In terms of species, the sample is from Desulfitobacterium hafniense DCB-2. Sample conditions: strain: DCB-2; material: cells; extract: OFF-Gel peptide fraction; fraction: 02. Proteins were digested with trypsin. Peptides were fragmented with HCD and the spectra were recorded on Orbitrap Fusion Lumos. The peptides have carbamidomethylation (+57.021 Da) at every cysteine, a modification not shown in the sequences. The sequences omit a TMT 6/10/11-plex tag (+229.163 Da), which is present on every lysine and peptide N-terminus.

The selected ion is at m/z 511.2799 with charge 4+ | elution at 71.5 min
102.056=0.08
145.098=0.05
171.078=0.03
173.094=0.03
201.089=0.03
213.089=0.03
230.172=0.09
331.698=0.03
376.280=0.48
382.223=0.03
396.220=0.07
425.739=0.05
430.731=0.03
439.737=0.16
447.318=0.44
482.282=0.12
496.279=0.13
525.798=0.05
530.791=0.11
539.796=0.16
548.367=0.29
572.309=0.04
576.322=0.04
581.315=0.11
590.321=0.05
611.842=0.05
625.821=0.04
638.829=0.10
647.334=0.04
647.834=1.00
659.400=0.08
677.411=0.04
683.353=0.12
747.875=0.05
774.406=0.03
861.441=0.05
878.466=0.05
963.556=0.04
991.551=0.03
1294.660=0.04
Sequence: RFEESLSTDAETAK
Est. probability: 0.99
Mods: only the fixed ones | Molecular formula: C82[13C]8H146N20[15N]2O31 | Monoisotopic mass: 2041.0733 Da | Backbone bonds with an ion: 11 of 13 | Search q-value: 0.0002 | Observed mass: 2041.090 Da | Order not shown by the fragments: R1-E3
Explained peaks: 647.834 b9(2+), 376.280 y1, 447.318 y2, 548.367 y3, 439.737 b5(2+), 539.796 b7(2+), 496.279 b6(2+), 683.353 b10(2+), 581.315 b8-H2O(2+), 530.791 b7-H2O(2+), 638.829 b9-H2O(2+), 230.172 intact tag, 102.056 immonium E, 659.400 y4-H2O, 396.220 b4(2+), 145.098 int(TA-CO), 590.321 b8(2+), 861.441 b5-NH3, 747.875 b11(2+), 878.466 b5, 677.411 y4, 963.556 a6, 1294.660 b9, 991.551 b6, 331.698 b3(2+), 173.094 int(TA), 774.406 b4-NH3, 430.731 b5-H2O(2+), 201.089 int(AE)